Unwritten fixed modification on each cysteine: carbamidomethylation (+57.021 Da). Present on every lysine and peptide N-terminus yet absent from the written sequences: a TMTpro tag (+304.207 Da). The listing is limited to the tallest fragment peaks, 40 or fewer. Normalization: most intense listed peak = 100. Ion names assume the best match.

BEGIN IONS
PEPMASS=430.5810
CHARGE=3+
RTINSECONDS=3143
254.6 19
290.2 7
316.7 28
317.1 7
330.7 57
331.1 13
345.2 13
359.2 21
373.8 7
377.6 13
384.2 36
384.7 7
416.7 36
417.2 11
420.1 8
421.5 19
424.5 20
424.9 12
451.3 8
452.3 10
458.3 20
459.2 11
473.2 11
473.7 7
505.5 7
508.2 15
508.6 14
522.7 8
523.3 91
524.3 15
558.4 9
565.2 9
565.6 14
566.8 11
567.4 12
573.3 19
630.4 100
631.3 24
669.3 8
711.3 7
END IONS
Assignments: b3(2+) (330.7); y3 (345.2); b4(2+) (359.2); y7(2+) (384.2); b5(2+) (416.7); p-H2O(3+) (424.9); b1 (452.3); y4 (458.3); b6(2+) (473.2); b7(2+) (522.7); b2 (523.3); b2+i (524.3); b8(2+) (558.4); y5 (573.3); y6 (630.4); y6+i (631.3)
Candidate sequences:
  FAHGDLVAR	0.99
Share of listed intensity explained: 63%
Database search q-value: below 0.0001
Protein: ABC transporter ATP-binding protein (KY5_2387c, A0A291Q7C7)
Organism: Streptomyces formicae
Precursor neutral mass: 1288.721 Da
Order not shown by the fragments: none

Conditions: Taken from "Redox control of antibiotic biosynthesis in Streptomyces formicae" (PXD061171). The sample was prepared from Streptomyces formicae. Conditions of this sample: material: whole-cell biomass; medium: SFM agar; time: 5 days growth. The digesting enzyme was trypsin. Instrument: Orbitrap Eclipse; fragmentation: CID. Low-resolution MS/MS; allow 0.5 m/z on fragment masses.